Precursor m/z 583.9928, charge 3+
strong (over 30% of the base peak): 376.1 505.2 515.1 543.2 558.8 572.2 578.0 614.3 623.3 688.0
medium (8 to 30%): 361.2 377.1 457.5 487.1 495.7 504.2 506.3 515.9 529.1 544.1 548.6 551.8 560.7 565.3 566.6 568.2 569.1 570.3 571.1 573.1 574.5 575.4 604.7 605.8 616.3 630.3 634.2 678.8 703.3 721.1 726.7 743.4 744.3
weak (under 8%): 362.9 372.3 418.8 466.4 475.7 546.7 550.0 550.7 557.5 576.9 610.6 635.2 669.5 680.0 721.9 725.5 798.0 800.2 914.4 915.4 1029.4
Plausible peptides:
1) [TMT6plex]-SLLSLGNDSEEK[TMT6plex] (99%)
Modifications: a TMT 6/10/11-plex tag on the N-terminus and a TMT 6/10/11-plex tag on K12
Formula: C69[13C]8H130N16[15N]2O27
Theoretical neutral mass: 1748.9562 Da
Explained intensity: 66%
Cleavages seen: 9 of 11
Order not shown by the fragments: S1-L3
Peaks accounted for: y4 2+ at 361.2, y1 at 376.1, y1 iso1 at 377.1, y5 2+ at 418.8, y6 2+ at 475.7, y7 2+ at 504.2, y2 at 505.2, y2 iso1 at 506.3, b8 2+ at 515.1, b3 at 543.2, b3 iso1 at 544.1, y8-H2O 2+ at 551.8, b9 2+ at 558.8, y8 2+ at 560.7, parent-H2O 3+ at 578.0, y9 2+ at 604.7, b10-H2O 2+ at 614.3, b10 2+ at 623.3, b4 at 630.3, y3 at 634.2, y3 iso1 at 635.2, b11-H2O 2+ at 678.8, b11 2+ at 688.0, y4-H2O at 703.3, b5 at 743.4, b7 at 914.4, b8 at 1029.4

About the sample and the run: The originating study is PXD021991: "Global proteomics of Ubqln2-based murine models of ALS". The study's record names Homo sapiens and Mus musculus. Conditions of this sample: material: hippocampus; tmt channels: Ubqln2 knockout and wild type littermates mixed; method: TMT10-plex SPS-MS3, Orbitrap Fusion; fraction: 9. The proteins underwent trypsin digestion. Fragmented by CID. MS2 resolution: low (0.5 m/z tolerance).